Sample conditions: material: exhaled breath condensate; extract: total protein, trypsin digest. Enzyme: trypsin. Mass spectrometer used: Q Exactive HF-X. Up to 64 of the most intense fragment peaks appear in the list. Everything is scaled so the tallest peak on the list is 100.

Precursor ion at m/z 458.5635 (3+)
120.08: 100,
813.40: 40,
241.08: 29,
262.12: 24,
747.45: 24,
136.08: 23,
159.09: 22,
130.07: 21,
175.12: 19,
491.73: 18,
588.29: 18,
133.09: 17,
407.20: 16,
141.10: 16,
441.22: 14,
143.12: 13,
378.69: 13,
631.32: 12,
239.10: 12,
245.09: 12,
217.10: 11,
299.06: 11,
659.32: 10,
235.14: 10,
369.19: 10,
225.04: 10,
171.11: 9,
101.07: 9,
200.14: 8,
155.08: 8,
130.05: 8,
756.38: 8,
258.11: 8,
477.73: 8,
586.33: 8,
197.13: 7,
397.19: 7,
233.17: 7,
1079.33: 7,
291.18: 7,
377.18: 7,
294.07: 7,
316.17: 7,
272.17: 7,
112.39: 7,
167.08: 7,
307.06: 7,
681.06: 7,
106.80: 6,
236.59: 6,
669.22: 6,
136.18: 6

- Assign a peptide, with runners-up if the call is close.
  FNLWGPAFHER
Reliability: 99%
Competing matches: -

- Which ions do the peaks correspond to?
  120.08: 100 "imm. F",
813.40: 40 "y7",
241.08: 29 "?",
262.12: 24 "b2",
747.45: 24 "?",
136.08: 23 "?",
159.09: 22 "imm. W",
130.07: 21 "?",
175.12: 19 "y1",
491.73: 18 "y8-NH3(2+)",
588.29: 18 "y4",
133.09: 17 "?",
407.20: 16 "y7(2+)",
141.10: 16 "?",
441.22: 14 "y3",
143.12: 13 "?",
378.69: 13 "y6(2+)",
631.32: 12 "?",
239.10: 12 "?",
245.09: 12 "b2-NH3",
217.10: 11 "?",
299.06: 11 "?",
659.32: 10 "y5",
235.14: 10 "?",
369.19: 10 "?",
225.04: 10 "?",
171.11: 9 "?",
101.07: 9 "?",
200.14: 8 "?",
155.08: 8 "int. GP",
130.05: 8 "?",
756.38: 8 "y6",
258.11: 8 "?",
477.73: 8 "?",
586.33: 8 "?",
197.13: 7 "?",
397.19: 7 "?",
233.17: 7 "?",
1079.33: 7 "?",
291.18: 7 "?",
377.18: 7 "?",
294.07: 7 "?",
316.17: 7 "int. PAF",
272.17: 7 "?",
112.39: 7 "?",
167.08: 7 "?",
307.06: 7 "?",
681.06: 7 "?",
106.80: 6 "?",
236.59: 6 "?",
669.22: 6 "?",
136.18: 6 "?"

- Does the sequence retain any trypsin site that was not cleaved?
  Count: 0.

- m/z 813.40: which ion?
  The annotation at m/z 813.40 is y7, which stands for the last 7 residues (GPAFHER), charge 1+.

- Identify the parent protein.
  Phosphate-binding protein PstS 1 (pstS1, P9WGU1, Mycobacterium tuberculosis), residues 65 to 75.

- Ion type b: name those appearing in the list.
  b2.